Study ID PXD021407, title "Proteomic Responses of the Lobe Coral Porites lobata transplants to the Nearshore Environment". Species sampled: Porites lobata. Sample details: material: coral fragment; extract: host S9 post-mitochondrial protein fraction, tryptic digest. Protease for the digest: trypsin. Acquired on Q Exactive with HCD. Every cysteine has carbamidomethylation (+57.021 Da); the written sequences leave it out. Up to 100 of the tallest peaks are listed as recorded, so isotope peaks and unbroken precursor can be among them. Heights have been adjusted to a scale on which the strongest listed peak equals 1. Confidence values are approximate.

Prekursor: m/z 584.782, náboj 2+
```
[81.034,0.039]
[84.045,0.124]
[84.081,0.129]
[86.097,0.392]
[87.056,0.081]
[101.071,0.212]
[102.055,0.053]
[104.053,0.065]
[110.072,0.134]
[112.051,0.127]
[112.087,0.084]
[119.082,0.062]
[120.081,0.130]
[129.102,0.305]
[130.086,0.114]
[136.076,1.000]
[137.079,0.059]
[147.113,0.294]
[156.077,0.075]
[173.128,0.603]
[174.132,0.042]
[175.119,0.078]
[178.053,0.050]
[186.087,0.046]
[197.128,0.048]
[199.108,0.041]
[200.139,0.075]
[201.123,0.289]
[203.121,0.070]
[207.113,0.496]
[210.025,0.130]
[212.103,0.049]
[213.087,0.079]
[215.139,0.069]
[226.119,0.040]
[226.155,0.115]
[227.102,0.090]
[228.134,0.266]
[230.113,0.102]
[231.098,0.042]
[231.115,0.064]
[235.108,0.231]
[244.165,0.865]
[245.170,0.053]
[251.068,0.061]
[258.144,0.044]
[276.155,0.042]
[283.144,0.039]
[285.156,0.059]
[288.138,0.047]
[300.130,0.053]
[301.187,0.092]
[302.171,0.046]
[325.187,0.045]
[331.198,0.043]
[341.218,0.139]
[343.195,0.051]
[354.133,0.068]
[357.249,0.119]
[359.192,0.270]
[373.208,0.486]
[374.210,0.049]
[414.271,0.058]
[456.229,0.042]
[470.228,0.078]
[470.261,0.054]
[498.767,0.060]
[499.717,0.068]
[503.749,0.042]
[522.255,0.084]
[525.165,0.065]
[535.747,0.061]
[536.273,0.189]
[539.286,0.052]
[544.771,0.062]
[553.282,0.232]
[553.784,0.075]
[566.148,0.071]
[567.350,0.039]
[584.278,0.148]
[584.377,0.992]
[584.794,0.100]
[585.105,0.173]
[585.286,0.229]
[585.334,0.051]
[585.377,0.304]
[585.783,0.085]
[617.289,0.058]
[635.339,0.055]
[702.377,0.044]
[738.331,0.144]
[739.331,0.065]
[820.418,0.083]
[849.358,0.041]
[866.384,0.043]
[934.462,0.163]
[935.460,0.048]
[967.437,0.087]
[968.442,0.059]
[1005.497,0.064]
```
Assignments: imm(E-H2O) 84.045; imm(K-NH3) 84.081; imm(N) 87.056; imm(Q) 101.071; imm(E) 102.055; y1-H2O 129.102; y1-NH3 130.086; imm(Y) 136.076; imm(Y) 13C 137.079; y1 147.113; a2 207.113; b2 235.108; y2-H2O 258.144; y2 276.155; int(GQV) 285.156; int(NGQ) 300.130; y3 373.208; y3 13C 374.210; y4 536.273; y5 635.339; y7 820.418; y8 934.462; y8 13C 935.460; y9 1005.497
Leading candidate: YANGQVYPEK (prob. 90%)
Elemental formula: C53H77N13O17
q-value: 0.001
From protein: thioredoxin-dependent peroxiredoxin (PLOB_00000507, A0ABN8MUJ4)
Taxon: Porites lobata